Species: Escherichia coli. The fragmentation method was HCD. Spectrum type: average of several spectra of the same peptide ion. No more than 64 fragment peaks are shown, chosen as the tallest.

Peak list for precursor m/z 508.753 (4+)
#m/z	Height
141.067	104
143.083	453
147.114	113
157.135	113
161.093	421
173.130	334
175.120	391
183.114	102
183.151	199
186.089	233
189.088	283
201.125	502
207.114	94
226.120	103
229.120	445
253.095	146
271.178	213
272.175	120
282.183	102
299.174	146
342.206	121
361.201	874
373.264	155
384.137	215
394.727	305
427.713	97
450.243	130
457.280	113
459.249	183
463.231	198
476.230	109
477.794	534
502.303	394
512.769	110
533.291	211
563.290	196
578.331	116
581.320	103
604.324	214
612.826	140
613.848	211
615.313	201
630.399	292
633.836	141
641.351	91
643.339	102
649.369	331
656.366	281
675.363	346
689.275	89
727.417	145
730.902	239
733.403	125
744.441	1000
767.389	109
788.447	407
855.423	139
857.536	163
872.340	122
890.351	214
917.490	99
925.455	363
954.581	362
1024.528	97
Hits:
1. STMDHYAASNPLNKEVVR | very strong
Modified residues: none; Calculated monoisotopic mass: 2030.9844 Da; Share of listed intensity explained: 36%; Source protein: Cytochrome bd-I ubiquinol oxidase subunit 2 (cydB, P0ABK2); Position in protein: 233-250; Species: Escherichia coli; Stretches of unproven order: S1-T2, M3-D4, S9-N10, P11-L12, E15-V17
Fragment annotation:
y6	744.441
y8²⁺	477.794
a2	161.093
y4	502.303
y1	175.120
y8	954.581
y12²⁺	649.369
y5	630.399
b2	189.088
y13²⁺	730.902
int. MDH	384.137
y11²⁺	613.848
y14³⁺	533.291
y16³⁺	615.313
y6-NH3	727.417
y10²⁺	578.331